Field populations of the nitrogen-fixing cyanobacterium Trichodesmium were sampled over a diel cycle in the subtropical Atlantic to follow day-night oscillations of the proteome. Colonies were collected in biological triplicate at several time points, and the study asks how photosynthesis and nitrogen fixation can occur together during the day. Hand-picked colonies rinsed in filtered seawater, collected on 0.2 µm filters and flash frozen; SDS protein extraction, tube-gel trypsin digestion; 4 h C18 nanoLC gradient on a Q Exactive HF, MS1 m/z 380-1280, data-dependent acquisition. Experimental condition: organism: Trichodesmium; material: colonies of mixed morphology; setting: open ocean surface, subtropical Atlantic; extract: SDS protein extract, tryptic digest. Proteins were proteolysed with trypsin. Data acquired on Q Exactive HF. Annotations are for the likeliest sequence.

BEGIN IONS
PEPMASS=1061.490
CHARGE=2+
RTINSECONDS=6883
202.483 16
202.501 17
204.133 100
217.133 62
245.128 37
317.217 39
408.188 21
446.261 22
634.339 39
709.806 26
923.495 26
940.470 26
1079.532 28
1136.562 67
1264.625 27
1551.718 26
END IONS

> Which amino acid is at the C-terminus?
Lysine [K].

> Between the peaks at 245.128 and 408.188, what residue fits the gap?
That is a gap of 163.060, so it matches tyrosine (Y) (residue mass 163.063).

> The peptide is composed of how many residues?
It contains 19 residues.

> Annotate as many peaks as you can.
204.133 = y2+ +GK, 317.217 = y3+ +I, 446.261 = y4+ +E, 634.339 = y6+ +ST, 1079.532 = y10+, 1136.562 = y11+ +G, 245.128 = b2+ +FP, 408.188 = b3+ +Y, 217.133 = a2+

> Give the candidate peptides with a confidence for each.
FPYTTTM[Oxidation]QGPNYASTEIGK, probability 0.99

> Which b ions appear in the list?
b2 and b3.